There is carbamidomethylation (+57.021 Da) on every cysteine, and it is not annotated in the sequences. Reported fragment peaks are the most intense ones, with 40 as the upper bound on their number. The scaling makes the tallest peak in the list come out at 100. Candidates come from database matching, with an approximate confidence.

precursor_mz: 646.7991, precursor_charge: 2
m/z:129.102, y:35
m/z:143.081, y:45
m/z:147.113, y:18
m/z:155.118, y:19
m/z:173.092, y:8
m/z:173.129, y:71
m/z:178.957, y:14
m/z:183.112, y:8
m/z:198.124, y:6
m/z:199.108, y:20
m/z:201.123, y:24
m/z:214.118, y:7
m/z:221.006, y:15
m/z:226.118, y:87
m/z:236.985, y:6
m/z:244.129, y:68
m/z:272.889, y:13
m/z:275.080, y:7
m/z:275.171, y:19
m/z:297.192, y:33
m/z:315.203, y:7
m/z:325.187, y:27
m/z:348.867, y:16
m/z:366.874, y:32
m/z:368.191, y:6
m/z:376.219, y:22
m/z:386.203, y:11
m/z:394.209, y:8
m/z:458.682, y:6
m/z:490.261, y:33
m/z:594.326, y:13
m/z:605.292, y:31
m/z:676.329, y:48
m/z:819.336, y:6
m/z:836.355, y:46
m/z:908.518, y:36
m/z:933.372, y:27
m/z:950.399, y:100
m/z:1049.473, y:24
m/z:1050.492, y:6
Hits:
1) AATVNCADNTGAK	0.99
Mods: only the fixed ones | Chemical formula: C50H85N17O21S | Precursor error: +0.8 ppm | Matched intensity: 68% | Cleavages seen: 10 of 12 | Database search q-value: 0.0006 | Precursor neutral mass: 1291.584 Da | Residues the ladder does not order: G11-A12
Interpreted peaks:
- 129.10: y1-H2O
- 143.08: b2
- 147.11: y1
- 173.09: int(AT)
- 201.12: y2-NH3
- 214.12: int(VN)
- 226.12: b3-H2O
- 244.13: b3
- 275.08: int(NC)
- 275.17: y3
- 325.19: b4-H2O
- 376.22: y4
- 386.20: int(ATVN)
- 490.26: y5
- 605.29: y6
- 676.33: y7
- 819.34: y8-NH3
- 836.36: y8
- 933.37: y9-NH3
- 950.40: y9
- 1049.47: y10

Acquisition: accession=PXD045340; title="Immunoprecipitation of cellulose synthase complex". Origin (species): Arabidopsis thaliana. The study looks for proteins that interact with the cellulose synthase complex in Arabidopsis. It uses GFP-Trap co-immunoprecipitation from seedlings expressing YFP-CESA6 as bait, with a plasma membrane marker, LTi6b-GFP, as the control, followed by LC-MS/MS. The sample: material: seedlings; genotype: expressing LTi6b-GFP; treatment: control bait LTi6b-GFP; time: 10 days old; extract: GFP-Trap immunoprecipitation, on-bead trypsin digest. Cleavage enzyme: trypsin. The instrument in this experiment was Q Exactive; ions were fragmented by HCD.